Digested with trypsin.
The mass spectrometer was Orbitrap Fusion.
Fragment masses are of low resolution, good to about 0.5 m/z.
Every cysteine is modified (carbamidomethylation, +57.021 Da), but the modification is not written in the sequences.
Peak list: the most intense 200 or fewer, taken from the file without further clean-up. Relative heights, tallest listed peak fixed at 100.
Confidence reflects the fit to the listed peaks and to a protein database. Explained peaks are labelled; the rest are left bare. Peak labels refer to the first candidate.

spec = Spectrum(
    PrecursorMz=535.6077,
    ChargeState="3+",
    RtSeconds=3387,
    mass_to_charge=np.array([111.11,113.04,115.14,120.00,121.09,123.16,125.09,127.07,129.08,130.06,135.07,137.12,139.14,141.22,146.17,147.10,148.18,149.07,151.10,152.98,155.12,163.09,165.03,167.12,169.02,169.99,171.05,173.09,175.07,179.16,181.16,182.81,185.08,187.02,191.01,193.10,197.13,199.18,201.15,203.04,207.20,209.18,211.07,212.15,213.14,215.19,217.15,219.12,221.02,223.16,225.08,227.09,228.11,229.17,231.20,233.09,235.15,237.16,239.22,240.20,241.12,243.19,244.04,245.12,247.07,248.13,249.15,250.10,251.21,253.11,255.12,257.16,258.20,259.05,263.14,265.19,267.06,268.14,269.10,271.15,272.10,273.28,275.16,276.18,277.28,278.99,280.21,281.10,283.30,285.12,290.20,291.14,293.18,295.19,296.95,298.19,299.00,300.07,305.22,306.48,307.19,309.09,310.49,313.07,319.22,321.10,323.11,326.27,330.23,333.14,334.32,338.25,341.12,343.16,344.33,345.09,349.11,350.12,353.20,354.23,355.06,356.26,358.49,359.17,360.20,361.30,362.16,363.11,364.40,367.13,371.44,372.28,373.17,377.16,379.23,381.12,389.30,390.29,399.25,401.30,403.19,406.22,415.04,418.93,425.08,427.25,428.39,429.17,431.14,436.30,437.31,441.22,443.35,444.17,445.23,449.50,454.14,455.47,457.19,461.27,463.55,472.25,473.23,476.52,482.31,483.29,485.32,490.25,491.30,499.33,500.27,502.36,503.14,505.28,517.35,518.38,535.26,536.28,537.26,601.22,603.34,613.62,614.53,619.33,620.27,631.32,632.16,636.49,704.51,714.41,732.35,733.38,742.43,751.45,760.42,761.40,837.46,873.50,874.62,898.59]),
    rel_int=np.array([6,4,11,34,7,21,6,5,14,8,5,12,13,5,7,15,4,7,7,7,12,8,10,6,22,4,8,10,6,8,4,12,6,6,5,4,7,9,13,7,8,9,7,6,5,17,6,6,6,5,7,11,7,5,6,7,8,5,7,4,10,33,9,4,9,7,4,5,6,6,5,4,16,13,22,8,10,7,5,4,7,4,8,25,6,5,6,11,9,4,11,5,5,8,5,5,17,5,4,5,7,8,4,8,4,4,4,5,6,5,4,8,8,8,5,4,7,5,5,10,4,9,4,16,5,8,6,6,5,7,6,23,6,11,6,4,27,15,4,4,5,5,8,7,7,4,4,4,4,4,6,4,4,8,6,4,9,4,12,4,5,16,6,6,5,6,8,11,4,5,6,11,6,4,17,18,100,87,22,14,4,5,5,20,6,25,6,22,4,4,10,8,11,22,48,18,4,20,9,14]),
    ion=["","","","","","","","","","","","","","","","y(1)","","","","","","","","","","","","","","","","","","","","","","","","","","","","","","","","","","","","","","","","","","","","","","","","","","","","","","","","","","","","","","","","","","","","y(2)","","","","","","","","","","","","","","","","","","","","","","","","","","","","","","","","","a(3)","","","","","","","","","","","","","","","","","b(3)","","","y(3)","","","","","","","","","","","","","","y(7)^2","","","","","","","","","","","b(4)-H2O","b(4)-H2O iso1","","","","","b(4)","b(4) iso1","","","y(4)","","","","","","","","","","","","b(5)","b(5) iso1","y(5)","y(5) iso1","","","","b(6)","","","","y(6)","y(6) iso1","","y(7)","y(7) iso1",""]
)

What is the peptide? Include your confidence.
ECSLEILEEILEK - 99%

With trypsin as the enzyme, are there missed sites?
None.